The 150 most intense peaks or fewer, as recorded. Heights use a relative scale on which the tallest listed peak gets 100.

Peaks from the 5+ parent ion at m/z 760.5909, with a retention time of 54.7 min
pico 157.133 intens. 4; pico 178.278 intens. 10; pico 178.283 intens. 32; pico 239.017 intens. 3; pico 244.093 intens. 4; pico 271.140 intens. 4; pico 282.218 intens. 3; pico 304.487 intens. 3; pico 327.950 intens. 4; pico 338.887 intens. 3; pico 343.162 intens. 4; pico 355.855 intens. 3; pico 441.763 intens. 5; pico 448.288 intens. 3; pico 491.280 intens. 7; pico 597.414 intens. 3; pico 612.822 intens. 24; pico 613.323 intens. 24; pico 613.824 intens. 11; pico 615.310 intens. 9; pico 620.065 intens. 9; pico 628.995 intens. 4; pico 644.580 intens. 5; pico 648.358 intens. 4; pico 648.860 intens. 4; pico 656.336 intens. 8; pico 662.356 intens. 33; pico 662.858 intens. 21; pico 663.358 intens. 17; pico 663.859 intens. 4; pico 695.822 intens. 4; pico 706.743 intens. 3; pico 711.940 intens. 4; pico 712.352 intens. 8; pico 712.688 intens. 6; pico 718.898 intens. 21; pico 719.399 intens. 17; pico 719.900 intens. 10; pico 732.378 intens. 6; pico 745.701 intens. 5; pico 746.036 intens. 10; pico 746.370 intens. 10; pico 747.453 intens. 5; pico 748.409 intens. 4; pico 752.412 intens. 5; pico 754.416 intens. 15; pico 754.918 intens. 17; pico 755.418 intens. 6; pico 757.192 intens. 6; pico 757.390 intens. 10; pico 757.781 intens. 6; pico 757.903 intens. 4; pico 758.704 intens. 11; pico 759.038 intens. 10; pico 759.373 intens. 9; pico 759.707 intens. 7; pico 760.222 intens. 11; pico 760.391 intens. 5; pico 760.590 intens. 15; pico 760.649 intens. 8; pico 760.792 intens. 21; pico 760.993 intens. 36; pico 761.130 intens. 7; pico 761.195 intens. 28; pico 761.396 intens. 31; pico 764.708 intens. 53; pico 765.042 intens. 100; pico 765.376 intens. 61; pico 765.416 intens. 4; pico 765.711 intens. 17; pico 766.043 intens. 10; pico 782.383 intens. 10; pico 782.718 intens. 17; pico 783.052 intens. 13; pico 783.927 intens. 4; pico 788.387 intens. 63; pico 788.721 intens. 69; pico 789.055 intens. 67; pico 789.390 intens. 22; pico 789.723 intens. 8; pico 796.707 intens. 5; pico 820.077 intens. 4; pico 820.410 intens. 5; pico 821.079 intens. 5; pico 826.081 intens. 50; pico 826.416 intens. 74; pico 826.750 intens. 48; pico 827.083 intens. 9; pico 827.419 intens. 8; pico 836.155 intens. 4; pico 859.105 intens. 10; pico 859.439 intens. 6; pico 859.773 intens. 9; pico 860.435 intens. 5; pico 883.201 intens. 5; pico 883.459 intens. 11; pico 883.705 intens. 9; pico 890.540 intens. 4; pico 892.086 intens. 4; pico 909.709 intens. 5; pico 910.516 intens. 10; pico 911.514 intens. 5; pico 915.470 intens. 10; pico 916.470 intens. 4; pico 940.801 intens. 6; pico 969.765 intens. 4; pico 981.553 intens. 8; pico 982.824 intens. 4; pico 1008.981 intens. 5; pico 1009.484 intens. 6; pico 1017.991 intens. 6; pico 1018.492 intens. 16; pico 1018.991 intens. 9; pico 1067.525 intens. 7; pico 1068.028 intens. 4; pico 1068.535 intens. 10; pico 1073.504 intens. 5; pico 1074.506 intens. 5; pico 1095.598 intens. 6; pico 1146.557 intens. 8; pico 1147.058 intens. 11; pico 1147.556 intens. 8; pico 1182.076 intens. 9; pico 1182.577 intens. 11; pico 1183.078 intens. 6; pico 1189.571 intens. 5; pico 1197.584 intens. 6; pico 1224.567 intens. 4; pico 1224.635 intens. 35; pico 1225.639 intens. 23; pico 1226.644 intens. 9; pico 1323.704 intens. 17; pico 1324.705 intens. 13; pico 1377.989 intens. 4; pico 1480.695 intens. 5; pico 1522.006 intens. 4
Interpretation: AAQLIHLYAGGEVLAGTVEEDHLTIEANNIHVSADK (0.90)
Calculated monoisotopic mass: 3797.9224 Da
Explained intensity: 73%
Cleavages seen: 16 of 35
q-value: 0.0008
Protein match: Phenylalanine--tRNA ligase beta subunit (pheT, P17922)
Location: 385-420
Order not fixed by the main ion series: A1-Q3, L4-L7, E19-I25, A27-N28, N29-I30, H31-K36
Labelled peaks: internal GGE (244.093), b(3) (271.140), internal GGEV (343.162), b(9) 2+ (491.280), b(12) 2+ (612.822), b(12) 2+ isotope (613.323), b(12) 2+ 2nd isotope (613.824), y(6) (656.336), b(13) 2+ (662.356), b(13) 2+ isotope (662.858), b(13) 2+ 2nd isotope (663.358), b(13) 2+ 3rd isotope (663.859), b(14) 2+ (718.898), b(14) 2+ isotope (719.399), b(14) 2+ 2nd isotope (719.900), y(20) 3+ (745.701), y(20) 3+ isotope (746.036), y(20) 3+ 2nd isotope (746.370), b(7) (747.453), b(15) 2+ (754.416), b(15) 2+ isotope (754.918), b(15) 2+ 2nd isotope (755.418), precursor-NH3 5+ (757.192), precursor-NH3 5+ isotope (757.390), precursor 5+ (760.590), precursor 5+ isotope (760.792), precursor 5+ 2nd isotope (760.993), precursor 5+ 3rd isotope (761.195), y(21) 3+ (764.708), y(21) 3+ isotope (765.042), y(21) 3+ 2nd isotope (765.376), y(21) 3+ 3rd isotope (765.711), y(22) 3+ (788.387), y(22) 3+ isotope (788.721), y(22) 3+ 2nd isotope (789.055), y(22) 3+ 3rd isotope (789.390), y(23) 3+ (826.081), y(23) 3+ isotope (826.416), y(23) 3+ 2nd isotope (826.750), y(23) 3+ 3rd isotope (827.083), y(24) 3+ (859.105), y(24) 3+ isotope (859.439), y(24) 3+ 2nd isotope (859.773), y(8) (883.459), b(8) (910.516), b(8) isotope (911.514), b(9) (981.553), y(18)-H2O 2+ (1008.981), y(18)-H2O 2+ isotope (1009.484), y(18) 2+ (1017.991), y(19) 2+ (1067.525), y(19) 2+ isotope (1068.028), y(10) (1068.535), b(11) (1095.598), y(21) 2+ (1146.557), y(21) 2+ isotope (1147.058), y(21) 2+ 2nd isotope (1147.556), y(22) 2+ (1182.076), y(22) 2+ isotope (1182.577), y(22) 2+ 2nd isotope (1183.078), y(11) (1197.584), b(12) (1224.635), b(12) isotope (1225.639), b(12) 2nd isotope (1226.644), b(13) (1323.704), b(13) isotope (1324.705)

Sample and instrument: The sample derives from Bacillus subtilis subsp. subtilis str. 168. Sample details: strain: 168; material: cells, soluble proteome; treatment: in-cell crosslinking with DSSO; extract: crosslinked peptides enriched by cation exchange and size exclusion chromatography. The sample was digested using trypsin. For these measurements the instrument was Orbitrap Fusion Lumos.